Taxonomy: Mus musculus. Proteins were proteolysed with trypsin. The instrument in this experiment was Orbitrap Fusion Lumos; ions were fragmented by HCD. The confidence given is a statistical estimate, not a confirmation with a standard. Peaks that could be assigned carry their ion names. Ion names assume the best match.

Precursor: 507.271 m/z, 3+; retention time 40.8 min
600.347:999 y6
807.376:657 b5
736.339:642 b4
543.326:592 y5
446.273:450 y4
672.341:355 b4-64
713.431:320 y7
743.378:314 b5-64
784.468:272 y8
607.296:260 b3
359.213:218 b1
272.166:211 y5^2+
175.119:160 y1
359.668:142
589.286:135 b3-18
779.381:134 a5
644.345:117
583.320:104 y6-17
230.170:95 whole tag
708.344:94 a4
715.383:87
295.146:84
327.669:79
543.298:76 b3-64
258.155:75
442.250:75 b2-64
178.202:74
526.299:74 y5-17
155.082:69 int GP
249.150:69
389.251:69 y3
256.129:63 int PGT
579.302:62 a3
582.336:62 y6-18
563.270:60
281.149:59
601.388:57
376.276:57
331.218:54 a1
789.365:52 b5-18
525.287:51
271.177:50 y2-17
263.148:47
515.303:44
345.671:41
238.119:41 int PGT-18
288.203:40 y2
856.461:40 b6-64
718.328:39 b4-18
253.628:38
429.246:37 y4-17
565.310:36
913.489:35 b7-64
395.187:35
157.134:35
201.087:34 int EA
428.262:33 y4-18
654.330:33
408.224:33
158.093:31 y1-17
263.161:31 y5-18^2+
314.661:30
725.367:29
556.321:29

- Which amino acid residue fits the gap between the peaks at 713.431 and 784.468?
  A difference of 71.037 is observed; it matches alanine (A), residue mass 71.037.

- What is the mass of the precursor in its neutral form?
  1518.791 Da, i.e. (m/z − 1.00728) × 3.

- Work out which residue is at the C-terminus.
  It is arginine (R).

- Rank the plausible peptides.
  (tmt)-EM(ox)TEALGPGTIR
Estimated probability: 99%
Other contenders: nothing close